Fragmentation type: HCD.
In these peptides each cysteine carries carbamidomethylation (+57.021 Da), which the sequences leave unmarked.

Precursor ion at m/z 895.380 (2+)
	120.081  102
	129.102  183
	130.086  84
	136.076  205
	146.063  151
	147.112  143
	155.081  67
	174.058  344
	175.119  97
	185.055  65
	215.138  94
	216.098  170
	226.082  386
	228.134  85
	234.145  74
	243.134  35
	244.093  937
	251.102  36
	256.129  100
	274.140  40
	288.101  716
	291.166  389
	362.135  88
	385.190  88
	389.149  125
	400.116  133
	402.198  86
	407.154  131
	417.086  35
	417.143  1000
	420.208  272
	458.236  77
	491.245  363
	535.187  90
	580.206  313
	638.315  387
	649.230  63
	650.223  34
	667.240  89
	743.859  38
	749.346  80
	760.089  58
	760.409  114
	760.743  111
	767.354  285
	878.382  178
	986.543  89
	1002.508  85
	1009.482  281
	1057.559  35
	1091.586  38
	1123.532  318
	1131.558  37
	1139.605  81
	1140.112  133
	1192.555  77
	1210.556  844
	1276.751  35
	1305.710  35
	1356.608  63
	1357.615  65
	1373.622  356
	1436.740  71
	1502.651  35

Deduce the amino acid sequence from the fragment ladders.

Precursor m/z = 895.380, charge = 2+, neutral mass = 1788.745 Da.

y series, C-terminal end first, starting from the mass of water plus a proton (19.018):
y1 147.112: +128.094 = K
y2 234.145: +87.033 = S
y3 291.166: +57.021 = G
y4 420.208: +129.042 = E
y5 491.245: +71.037 = A
y6 638.315: +147.070 = F
y7 767.354: +129.039 = E
y9 1009.482: +242.128 = possibly E + L/I, or K + N (order not shown)
y10 1123.532: +114.050 = N
y11 1210.556: +87.024 = S
y12 1373.622: +163.066 = Y
y13 1502.651: +129.029 = E
Taking the last y ion from MH+ leaves 287.10 = a gap of unknown composition

From a start of one proton (1.007), the b ions read from the N-terminal end:
b1 174.058: +173.051 = M with the terminal +42.01
b2 288.101: +114.043 = N
b3 417.143: +129.042 = E
b4 580.206: +163.063 = Y
b5 667.240: +87.034 = S

What the steps support is [Acetyl]-MNEYSN[242.128]EFAEGSK; they leave the rest open.

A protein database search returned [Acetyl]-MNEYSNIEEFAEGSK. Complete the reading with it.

Gap 242.128 -> IE (242.127)
Peptide mass: 1788.751 Da (calculated).

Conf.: 0.99
Fragment matches:
immonium F	120.081
y1-H2O	129.102
y1-NH3	130.086
immonium Y	136.076
a1	146.063
y1	147.112
b1	174.058
int(IE-CO)	215.138
int(NE-CO)	216.098
int(NE-H2O)	226.082
int(NI)	228.134
y2	234.145
int(IE)	243.134
int(NE)	244.093
int(YS)	251.102
y3-NH3	274.140
b2	288.101
y3	291.166
a3	389.149
b3-NH3	400.116
y4-H2O	402.198
int(NEY)	407.154
b3	417.143
y4	420.208
y5	491.245
b4	580.206
y6	638.315
b5-H2O	649.230
b5	667.240
y7-H2O	749.346
y7	767.354
y8-H2O	878.382
y9	1009.482
y10	1123.532
y11-H2O	1192.555
y11	1210.556
y12	1373.622
y13	1502.651